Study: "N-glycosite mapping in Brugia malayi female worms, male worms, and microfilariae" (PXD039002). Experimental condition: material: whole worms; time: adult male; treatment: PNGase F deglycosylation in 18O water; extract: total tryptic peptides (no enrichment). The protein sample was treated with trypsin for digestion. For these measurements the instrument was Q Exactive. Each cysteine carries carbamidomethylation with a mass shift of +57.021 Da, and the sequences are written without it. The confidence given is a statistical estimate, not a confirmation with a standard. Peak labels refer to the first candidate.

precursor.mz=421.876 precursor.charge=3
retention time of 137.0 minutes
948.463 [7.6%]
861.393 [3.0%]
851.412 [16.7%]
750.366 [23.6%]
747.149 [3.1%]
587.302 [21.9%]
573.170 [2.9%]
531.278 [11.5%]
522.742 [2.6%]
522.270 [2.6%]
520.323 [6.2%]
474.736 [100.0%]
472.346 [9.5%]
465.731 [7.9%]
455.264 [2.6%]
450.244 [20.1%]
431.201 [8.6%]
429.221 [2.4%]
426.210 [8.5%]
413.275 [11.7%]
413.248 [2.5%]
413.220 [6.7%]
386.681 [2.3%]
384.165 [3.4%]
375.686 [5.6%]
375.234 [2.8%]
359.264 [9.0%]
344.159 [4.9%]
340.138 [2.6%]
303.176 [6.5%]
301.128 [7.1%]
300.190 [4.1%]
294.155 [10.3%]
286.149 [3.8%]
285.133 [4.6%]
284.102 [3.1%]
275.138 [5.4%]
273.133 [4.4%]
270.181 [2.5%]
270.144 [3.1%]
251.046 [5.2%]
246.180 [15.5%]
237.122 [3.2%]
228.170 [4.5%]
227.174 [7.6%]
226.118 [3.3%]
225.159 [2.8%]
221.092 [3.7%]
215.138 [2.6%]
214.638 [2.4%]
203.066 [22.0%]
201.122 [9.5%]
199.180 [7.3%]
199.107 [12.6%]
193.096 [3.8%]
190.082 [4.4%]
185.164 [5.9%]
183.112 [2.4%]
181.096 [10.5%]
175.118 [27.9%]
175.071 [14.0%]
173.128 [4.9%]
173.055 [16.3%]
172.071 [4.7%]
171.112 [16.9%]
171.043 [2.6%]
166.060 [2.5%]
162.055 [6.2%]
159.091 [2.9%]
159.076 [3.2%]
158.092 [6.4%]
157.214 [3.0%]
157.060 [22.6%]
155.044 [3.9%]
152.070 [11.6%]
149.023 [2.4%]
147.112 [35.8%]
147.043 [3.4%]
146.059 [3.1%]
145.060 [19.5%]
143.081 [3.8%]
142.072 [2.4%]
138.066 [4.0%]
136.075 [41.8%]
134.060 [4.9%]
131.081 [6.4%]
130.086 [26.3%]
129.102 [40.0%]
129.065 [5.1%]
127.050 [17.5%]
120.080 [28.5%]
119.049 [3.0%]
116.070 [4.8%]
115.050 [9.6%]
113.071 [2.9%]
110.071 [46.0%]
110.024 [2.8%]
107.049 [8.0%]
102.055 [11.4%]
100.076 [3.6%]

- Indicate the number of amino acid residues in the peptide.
  The peptide has 10 residues.

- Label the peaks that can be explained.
  y1 = 175.12, y2 = 303.18, y3 = 450.24, y4 = 587.30, y4^2+ = 294.16, y5 = 750.37, y5^2+ = 375.69, y6 = 851.41, y6^2+ = 426.21, y7 = 948.46, y7^2+ = 474.74, y8^2+ = 531.28, b2 = 203.07, y1-NH3 = 158.09, y2-NH3 = 286.15, y7-H2O^2+ = 465.73, y8-H2O^2+ = 522.27, a2 = 175.07, internal PT-CO = 171.11, internal PT-H2O = 181.10, internal PT = 199.11, internal YH-CO = 273.13, internal HF = 285.13, internal YH = 301.13, immonium H = 110.07, immonium F = 120.08, immonium Y = 136.08

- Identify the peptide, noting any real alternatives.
  SDIPTYHFQR (confidence 0.99)